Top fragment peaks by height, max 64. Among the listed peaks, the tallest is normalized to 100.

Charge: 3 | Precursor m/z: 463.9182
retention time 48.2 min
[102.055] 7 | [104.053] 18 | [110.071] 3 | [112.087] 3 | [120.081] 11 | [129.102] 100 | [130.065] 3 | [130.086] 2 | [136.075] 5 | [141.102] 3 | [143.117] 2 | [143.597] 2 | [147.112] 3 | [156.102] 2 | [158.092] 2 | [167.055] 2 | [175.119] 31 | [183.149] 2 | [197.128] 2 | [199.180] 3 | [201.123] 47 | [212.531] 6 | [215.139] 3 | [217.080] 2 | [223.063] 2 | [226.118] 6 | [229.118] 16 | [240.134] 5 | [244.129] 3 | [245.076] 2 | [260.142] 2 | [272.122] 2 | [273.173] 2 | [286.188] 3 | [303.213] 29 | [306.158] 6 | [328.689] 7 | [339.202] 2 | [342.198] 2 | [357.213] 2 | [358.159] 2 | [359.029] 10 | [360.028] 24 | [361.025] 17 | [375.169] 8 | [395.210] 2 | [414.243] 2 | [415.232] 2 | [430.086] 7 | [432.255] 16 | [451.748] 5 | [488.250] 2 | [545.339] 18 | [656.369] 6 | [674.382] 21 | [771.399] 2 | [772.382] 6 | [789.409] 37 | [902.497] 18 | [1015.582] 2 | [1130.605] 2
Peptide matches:
1. MKDIIDELEKR: high
PTMs: none
Elemental formula: C59H104N16O20S
Precursor mass error: -0.4 ppm
Explained intensity: 59%
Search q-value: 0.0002
Protein match: Propionyl-CoA carboxylase beta chain (SAMN04488557_1583, A0A1I7NCN1)
Peak annotations:
102.055 imm E
104.053 imm M
112.087 imm R-NH3
143.597 y2-NH3++
158.092 y1-NH3+
175.119 y1+
201.123 internal DI-CO
217.080 internal DE-CO
229.118 internal DI
244.129 internal KD
245.076 internal DE
260.142 b2+
273.173 y4++
286.188 y2-NH3+
303.213 y2+
328.689 y5-H2O++
357.213 internal KDI
358.159 internal IDE
375.169 b3+
395.210 y6++
414.243 y3-H2O+
415.232 y3-NH3+
432.255 y3+
451.748 y7++
488.250 b4+
545.339 y4+
656.369 y5-H2O+
674.382 y5+
771.399 y6-H2O+
772.382 y6-NH3+
789.409 y6+
902.497 y7+
1015.582 y8+
1130.605 y9+

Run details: Sample from Hyphomicrobium sp. MC8b. Experimental condition: strain: MC8b; material: cells; medium: mineral minimal medium; time: exponential phase; genome: PRJEB40967. Enzymatic digestion was performed using trypsin. Measurements were performed with Q Exactive HF as the instrument.